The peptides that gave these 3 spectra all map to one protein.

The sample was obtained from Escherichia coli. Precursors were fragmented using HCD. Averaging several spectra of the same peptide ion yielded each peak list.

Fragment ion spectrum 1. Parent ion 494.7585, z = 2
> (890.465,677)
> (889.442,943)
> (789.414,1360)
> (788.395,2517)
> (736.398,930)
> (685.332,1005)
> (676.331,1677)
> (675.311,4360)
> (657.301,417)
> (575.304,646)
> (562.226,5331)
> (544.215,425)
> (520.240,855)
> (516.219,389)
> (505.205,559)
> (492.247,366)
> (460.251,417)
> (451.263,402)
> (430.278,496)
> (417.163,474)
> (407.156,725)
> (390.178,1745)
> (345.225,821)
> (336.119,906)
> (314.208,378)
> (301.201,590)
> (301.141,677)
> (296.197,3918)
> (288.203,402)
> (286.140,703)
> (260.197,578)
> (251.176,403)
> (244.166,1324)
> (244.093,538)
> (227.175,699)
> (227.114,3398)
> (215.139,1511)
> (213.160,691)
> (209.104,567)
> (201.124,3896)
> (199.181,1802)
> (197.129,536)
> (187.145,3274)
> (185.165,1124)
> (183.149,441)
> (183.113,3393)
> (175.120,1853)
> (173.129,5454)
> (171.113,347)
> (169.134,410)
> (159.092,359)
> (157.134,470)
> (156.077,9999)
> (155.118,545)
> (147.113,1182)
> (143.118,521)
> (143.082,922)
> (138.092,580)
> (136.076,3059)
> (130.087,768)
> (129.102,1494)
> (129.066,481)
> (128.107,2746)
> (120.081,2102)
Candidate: VTLLGDYAH
Conf.: confident
Ion assignments:
136.08 imm. Y
143.12 int(LG-CO)
156.08 y1
171.11 int(LG)
173.13 a2
183.11 b2-H2O
187.15 int(TL-CO)
197.13 int(TL-H2O)
199.18 int(LL-CO)
201.12 b2
209.10 y2-H2O
215.14 int(TL)
227.11 y2
227.18 int(LL)
286.14 int(LGD)
296.20 b3-H2O
314.21 b3
336.12 int(GDY)
390.18 y3
407.16 int(GDYA)
505.21 y4
544.22 y5-H2O
562.23 y5
657.30 y6-H2O
675.31 y6
788.40 y7
889.44 y8

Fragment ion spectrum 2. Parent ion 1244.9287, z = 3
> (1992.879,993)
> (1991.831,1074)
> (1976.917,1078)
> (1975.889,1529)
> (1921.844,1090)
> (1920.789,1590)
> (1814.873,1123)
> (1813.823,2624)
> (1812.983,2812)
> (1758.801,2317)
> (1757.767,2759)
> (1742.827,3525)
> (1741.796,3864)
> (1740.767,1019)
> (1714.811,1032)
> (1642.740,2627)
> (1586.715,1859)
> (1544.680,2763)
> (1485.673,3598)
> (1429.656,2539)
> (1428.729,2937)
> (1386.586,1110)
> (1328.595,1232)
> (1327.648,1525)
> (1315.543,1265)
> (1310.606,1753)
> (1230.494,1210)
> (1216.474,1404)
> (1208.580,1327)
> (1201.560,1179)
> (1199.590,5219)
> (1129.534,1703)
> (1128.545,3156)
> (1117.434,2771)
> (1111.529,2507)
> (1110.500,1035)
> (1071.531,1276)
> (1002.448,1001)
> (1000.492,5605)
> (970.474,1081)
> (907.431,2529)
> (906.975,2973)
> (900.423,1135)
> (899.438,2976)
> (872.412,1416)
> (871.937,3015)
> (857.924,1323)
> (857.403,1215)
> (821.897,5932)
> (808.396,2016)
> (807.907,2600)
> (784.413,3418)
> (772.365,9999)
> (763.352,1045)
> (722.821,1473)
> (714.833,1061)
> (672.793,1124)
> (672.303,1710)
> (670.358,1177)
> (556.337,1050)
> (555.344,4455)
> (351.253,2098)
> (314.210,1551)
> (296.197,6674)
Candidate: VTLLGDYAHTHGYDVVAYGNTGTQAQTDNDGFLSK(+4)
Conf.: confident
Ion assignments:
296.20 b3-H2O
314.21 b3
351.25 y3
555.34 y5
670.36 y6
714.83 b13++
763.35 b14-H2O++
772.37 b14++
784.41 y7
821.90 b15++
899.44 y8
906.98 b17++
970.47 b9
1000.49 y9
1071.53 b10
1110.50 y10-H2O
1111.53 y10-NH3
1128.55 y10
1129.53 y10 isotope
1199.59 y11
1208.58 b11
1310.61 y12-NH3
1327.65 y12
1428.73 b13
1485.67 y14
1586.72 y15
1642.74 b15
1740.77 y17-NH3
1741.80 b16
1742.83 b16 isotope
1757.77 y17
1975.89 b18
1976.92 b18 isotope

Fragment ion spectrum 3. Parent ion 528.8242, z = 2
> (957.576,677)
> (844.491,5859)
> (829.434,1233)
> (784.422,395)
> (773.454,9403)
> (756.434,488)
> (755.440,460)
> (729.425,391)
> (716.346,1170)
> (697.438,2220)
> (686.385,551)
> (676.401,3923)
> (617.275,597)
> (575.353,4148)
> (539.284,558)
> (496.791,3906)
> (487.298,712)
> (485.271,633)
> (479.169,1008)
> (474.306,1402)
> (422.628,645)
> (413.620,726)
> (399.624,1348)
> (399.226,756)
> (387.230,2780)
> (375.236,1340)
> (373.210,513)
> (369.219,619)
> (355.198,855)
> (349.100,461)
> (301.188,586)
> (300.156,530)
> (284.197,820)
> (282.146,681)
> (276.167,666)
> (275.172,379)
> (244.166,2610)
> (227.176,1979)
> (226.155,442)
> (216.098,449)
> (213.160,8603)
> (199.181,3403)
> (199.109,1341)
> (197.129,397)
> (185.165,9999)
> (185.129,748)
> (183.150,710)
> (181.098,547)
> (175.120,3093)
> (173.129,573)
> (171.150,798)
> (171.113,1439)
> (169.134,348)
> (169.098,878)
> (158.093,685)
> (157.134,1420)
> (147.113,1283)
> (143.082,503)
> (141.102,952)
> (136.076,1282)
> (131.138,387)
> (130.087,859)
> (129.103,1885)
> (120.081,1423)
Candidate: VLAPTTVVTR
Conf.: confident
Ion assignments:
141.10 int(AP-CO)
157.13 int(LA-CO)
158.09 y1-NH3
169.10 int(AP)
171.11 int(PT-CO)
175.12 y1
181.10 int(PT-H2O)
185.13 int(LA)
185.17 a2
199.11 int(PT)
213.16 b2
276.17 y2
282.15 int(PTT-H2O)
284.20 b3
300.16 int(PTT)
375.24 y3
387.23 y7++
399.23 int(PTTV)
474.31 y4
575.35 y5
676.40 y6
755.44 y7-H2O
756.43 y7-NH3
773.45 y7
844.49 y8
957.58 y9

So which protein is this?
Vitamin B12 transporter BtuB (btuB, P06129).

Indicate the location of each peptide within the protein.
VLAPTTVVTR (42-51), VTLLGDYAH (186-194), VTLLGDYAHTHGYDVVAYGNTGTQAQTDNDGFLSK (186-220).

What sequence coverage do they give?
A total of 45 of 614 residues (7%).